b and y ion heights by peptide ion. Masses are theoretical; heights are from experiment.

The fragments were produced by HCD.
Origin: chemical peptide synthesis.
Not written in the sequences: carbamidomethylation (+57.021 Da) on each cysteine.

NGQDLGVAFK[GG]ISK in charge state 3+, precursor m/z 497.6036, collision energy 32
147.11 ... 2700 = y1+
172.07 ... 1500 = b2+
234.14 ... 3401 = y2+
300.13 ... 600 = b3+
347.23 ... 3601 = y3+
368.72 ... 1500 = y5++
404.24 ... 1700 = y6++
415.16 ... 1300 = b4+
453.77 ... 600 = y7++
482.28 ... 400 = y8++
585.26 ... 1700 = b6+
589.37 ... 5400 = y4+
596.34 ... 400 = y10++
684.33 ... 900 = b7+
736.44 ... 6699 = y5+
807.47 ... 10000 = y6+
906.54 ... 1100 = y7+
963.56 ... 2900 = y8+
1076.65 ... 600 = y9+
1191.67 ... 300 = y10+

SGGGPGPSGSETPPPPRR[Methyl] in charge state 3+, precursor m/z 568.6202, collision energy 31
145.06 ... 645 = b2+
189.13 ... 537 = y1+
202.08 ... 537 = b3+
259.10 ... 1075 = b4+
270.17 ... 108 = y4++
318.70 ... 215 = y5++
356.16 ... 215 = b5+
367.23 ... 1398 = y6++
413.18 ... 430 = b6+
417.75 ... 753 = y7++
482.27 ... 323 = y8++
525.79 ... 645 = y9++
539.34 ... 323 = y4+
554.30 ... 2150 = y10++
597.81 ... 1936 = y11++
636.39 ... 430 = y5+
646.34 ... 10000 = y12++
674.85 ... 7097 = y13++
723.38 ... 7743 = y14++
733.45 ... 430 = y6+
751.89 ... 1075 = y15++
780.40 ... 1505 = y16++
808.91 ... 537 = y17++
834.49 ... 108 = y7+

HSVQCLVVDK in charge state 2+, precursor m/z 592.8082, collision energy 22
147.11 ... 3999 = y1+
225.10 ... 10000 = b2+
262.14 ... 7002 = y2+
324.17 ... 2200 = b3+
361.21 ... 5098 = y3+
363.17 ... 1200 = b6++
412.71 ... 1500 = b7++
431.23 ... 300 = y7++
452.23 ... 1300 = b4+
460.28 ... 1300 = y4+
462.24 ... 600 = b8++
524.28 ... 500 = y9++
573.36 ... 500 = y5+
612.26 ... 1000 = b5+
725.34 ... 1801 = b6+
733.39 ... 1100 = y6+
824.41 ... 4600 = b7+
861.45 ... 2600 = y7+
923.48 ... 4700 = b8+
960.52 ... 6699 = y8+
1038.50 ... 3101 = b9+
1047.55 ... 7798 = y9+

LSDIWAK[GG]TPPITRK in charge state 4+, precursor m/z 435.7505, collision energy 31
147.11 ... 1400 = y1+
201.12 ... 5400 = b2+
303.21 ... 200 = y2+
307.70 ... 1899 = y5++
316.15 ... 3201 = b3+
356.23 ... 6201 = y6++
375.90 ... 300 = y9+++
404.26 ... 3201 = y3+
406.75 ... 900 = y7++
429.23 ... 400 = b4+
437.92 ... 500 = y10+++
517.35 ... 2100 = y4+
527.82 ... 2100 = y8++
563.34 ... 3501 = y9++
612.32 ... 300 = b10++
614.40 ... 8901 = y5+
615.31 ... 400 = b5+
656.38 ... 4800 = y10++
686.35 ... 400 = b6+
711.45 ... 10000 = y6+
712.92 ... 1000 = y11++
812.50 ... 3601 = y7+
1054.64 ... 500 = y8+
1125.67 ... 400 = y9+

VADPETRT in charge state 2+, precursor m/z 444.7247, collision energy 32
171.11 ... 1801 = b2+
276.17 ... 200 = y2+
286.14 ... 900 = b3+
302.16 ... 2300 = y5++
359.67 ... 300 = y6++
377.21 ... 1600 = y3+
506.26 ... 800 = y4+
603.31 ... 10000 = y5+
718.34 ... 2000 = y6+
789.37 ... 1600 = y7+

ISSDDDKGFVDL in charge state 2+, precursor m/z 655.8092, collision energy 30
132.10 ... 3501 = y1+
201.12 ... 10000 = b2+
247.13 ... 9399 = y2+
346.20 ... 400 = y3+
590.26 ... 1100 = b11++
678.38 ... 1200 = y6+
761.33 ... 600 = b7+
793.41 ... 1500 = y7+
818.35 ... 600 = b8+
908.44 ... 2000 = y8+
965.42 ... 2800 = b9+
1023.46 ... 1700 = y9+
1064.49 ... 2600 = b10+
1110.49 ... 7798 = y10+
1179.52 ... 1899 = b11+
1197.53 ... 7998 = y11+